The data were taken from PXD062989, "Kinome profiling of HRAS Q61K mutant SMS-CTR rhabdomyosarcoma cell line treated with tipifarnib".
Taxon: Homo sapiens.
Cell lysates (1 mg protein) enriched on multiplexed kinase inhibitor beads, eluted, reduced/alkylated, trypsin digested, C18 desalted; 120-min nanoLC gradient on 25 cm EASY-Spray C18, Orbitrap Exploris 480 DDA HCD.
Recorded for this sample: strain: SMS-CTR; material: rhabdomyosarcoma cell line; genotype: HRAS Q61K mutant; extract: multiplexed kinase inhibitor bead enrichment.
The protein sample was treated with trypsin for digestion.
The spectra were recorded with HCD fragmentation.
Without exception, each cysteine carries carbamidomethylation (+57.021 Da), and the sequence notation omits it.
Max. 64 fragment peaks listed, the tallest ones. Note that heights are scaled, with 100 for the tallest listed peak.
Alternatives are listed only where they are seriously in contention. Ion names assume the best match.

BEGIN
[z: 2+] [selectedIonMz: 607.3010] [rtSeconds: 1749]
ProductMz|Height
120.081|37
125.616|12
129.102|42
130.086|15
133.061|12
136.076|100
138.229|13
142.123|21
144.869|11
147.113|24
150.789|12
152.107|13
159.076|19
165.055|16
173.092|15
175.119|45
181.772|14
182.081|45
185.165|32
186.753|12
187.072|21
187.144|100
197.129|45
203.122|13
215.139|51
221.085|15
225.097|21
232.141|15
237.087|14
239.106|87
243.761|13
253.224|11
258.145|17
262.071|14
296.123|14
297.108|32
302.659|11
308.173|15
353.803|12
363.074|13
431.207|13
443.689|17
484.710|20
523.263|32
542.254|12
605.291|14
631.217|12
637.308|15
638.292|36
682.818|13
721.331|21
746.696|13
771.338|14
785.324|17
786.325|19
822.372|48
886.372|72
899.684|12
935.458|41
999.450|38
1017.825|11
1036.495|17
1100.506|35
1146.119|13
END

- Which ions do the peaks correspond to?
  - 136.076: immonium Y
- 187.144: a2+
- 886.372: y7+
- 215.139: b2+
- 822.372: y7-CH4SO+
- 175.119: y1+
- 197.129: b2-H2O+
- 935.458: y8-CH4SO+
- 999.450: y8+
- 638.292: y5+
- 1100.506: y9+
- 523.263: y4+
- 721.331: y6-CH4SO+
- 785.324: y6+
- 443.689: y7++
- 232.141: y2+

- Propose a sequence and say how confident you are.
  ITLTM[Oxidation]DYQGR
Confidence in the match: secure

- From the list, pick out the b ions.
  b2.

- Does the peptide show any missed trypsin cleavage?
  Zero missed sites.